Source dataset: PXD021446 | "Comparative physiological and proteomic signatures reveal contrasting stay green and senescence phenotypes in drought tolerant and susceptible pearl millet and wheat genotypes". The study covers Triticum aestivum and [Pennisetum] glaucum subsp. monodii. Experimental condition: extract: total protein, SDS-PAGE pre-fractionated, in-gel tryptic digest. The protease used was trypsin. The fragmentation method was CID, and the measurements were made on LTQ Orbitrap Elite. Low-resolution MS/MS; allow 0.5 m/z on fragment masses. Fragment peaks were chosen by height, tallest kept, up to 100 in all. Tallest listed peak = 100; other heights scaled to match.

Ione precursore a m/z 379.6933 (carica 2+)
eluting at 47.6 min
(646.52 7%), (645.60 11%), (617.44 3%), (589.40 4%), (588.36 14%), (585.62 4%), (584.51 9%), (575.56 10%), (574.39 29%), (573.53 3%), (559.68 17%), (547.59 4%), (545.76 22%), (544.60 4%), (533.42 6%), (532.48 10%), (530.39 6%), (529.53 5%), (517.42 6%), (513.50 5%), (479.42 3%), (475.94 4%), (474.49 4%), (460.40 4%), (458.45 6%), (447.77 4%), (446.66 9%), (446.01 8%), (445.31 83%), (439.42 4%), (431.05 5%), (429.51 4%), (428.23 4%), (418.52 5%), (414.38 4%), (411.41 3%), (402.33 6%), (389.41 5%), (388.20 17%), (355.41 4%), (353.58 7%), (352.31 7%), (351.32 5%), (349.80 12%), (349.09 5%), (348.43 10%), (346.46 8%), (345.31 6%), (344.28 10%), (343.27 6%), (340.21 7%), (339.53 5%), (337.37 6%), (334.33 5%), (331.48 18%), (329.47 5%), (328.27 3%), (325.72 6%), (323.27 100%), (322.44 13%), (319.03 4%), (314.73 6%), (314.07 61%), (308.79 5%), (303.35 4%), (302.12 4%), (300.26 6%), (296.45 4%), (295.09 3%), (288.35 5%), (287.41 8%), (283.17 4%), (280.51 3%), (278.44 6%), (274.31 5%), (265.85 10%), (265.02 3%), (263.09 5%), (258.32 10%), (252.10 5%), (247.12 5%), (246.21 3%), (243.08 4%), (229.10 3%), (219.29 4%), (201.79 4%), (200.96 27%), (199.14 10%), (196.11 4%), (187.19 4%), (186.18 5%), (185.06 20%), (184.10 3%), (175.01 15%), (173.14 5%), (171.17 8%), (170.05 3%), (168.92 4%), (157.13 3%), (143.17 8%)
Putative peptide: (ac)-AAEGGGVR [very high]
Molecular formula: C30H51N11O12; Monoisotopic mass: 757.3719 Da; Backbone bonds with an ion: 7 of 7; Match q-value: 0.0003; Order taken from the database: none
Identified fragments: 175.01 is y1+ +R, 274.31 is y2+ +V, 331.48 is y3+ +G, 388.20 is y4+ +G, 445.31 is y5+ +G, 574.39 is y6+ +E, 645.60 is y7+ +A, 323.27 is y7++, 185.06 is b2+ +(ac)-AA, 314.07 is b3+ +E, 584.51 is b7+, 575.56 is y6+ 13C, 585.62 is b7+ 13C